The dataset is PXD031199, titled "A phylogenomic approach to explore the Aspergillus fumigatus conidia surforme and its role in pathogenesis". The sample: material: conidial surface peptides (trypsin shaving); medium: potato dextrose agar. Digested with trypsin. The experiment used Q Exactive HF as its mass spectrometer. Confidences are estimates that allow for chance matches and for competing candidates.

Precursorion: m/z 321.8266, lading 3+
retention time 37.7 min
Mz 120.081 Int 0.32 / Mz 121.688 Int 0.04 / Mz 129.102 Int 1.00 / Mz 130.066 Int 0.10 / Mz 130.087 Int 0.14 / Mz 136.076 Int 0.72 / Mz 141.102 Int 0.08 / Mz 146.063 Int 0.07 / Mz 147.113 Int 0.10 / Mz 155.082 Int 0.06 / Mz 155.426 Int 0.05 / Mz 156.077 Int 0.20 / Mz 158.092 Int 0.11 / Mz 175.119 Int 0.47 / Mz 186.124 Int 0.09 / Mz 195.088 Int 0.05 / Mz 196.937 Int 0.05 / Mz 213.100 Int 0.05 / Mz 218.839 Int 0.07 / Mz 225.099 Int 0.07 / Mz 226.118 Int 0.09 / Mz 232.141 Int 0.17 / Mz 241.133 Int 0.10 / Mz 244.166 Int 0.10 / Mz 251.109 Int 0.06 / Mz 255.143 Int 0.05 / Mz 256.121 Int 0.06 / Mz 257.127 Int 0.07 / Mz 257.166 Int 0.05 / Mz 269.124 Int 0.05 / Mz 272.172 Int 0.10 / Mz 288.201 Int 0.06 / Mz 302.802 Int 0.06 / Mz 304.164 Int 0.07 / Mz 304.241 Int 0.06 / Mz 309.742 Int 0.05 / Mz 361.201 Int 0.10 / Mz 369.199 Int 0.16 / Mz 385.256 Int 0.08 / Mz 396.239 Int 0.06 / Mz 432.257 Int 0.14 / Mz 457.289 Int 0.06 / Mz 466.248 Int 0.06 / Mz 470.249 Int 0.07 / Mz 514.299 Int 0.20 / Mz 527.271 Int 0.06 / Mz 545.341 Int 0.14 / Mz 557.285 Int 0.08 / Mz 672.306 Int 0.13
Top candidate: KYDSTHGR (confidence 99%)
Modifications: none
Chemical formula: C40H62N14O14
Matched intensity: 30%
Specificity: one end was not made by the enzyme
Order taken from the database: K1-Y2
Fragment assignments: 136.076 Imm-Y | 175.119 y1 | 232.141 y2 | 369.199 y3 | 672.306 y6 | 158.092 y1-NH3 | 557.285 y5 | 470.249 y4